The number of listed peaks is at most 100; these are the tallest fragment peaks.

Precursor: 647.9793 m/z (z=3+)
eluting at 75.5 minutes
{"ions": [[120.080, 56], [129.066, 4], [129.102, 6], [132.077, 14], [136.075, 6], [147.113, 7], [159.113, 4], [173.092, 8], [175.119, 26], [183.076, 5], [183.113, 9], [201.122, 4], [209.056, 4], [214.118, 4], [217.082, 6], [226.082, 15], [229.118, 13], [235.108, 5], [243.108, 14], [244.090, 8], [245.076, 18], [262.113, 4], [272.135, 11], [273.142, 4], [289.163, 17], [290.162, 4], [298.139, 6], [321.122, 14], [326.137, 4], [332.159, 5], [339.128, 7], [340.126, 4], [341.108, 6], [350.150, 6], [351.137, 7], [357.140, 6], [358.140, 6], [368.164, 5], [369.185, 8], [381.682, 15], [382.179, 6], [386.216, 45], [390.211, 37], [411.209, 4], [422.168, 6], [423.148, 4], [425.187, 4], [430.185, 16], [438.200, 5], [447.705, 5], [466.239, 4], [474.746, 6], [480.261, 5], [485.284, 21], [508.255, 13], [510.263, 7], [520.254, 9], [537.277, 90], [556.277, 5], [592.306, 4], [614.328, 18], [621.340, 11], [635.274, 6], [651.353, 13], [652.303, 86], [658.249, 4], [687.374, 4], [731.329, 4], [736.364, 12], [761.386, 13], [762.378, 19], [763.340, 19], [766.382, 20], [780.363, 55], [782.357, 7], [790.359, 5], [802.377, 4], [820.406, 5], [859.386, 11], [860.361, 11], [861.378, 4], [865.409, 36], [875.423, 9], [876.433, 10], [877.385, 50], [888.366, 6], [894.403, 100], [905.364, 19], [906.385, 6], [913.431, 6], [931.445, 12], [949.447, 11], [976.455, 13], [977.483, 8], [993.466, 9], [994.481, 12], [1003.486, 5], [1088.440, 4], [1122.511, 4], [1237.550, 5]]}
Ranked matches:
- MK[Hex]GLIDEVNQDFTNR (0.90)
Molecular formula: C81H132N22O31S; Calculated monoisotopic mass: 1940.9150 Da; Precursor mass error: +0.6 ppm; Protein match: Fibrinogen alpha chain (FGA, P02671); Position in protein: 70-84; Measured neutral mass: 1940.916 Da; Residues the ladder does not order: M1-L4
Ion assignments:
120.080 F immonium
175.119 y1
201.122 int ID-CO
214.118 int VN
217.082 int DE-CO
229.118 int ID
243.108 int NQ
244.090 int QD
245.076 int DE
272.135 y2-NH3
289.163 y2
381.682 y6-H2O++
382.179 y6-NH3++
390.211 y3
447.705 y7++
520.254 y4-NH3
537.277 y4
592.306 b4
635.274 y5-NH3
652.303 y5
687.374 b5-H2O
763.340 y6-NH3
780.363 y6
820.406 b6
877.385 y7-NH3
894.403 y7
931.445 b7-H2O
949.447 b7
976.455 y8-NH3
993.466 y8
1122.511 y9
1237.550 y10

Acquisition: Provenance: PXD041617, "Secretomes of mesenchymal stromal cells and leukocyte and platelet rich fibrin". Organism of origin: Homo sapiens. The peptides result from digestion with trypsin. Instrument used: LTQ Orbitrap Elite. Fragmentation used: HCD.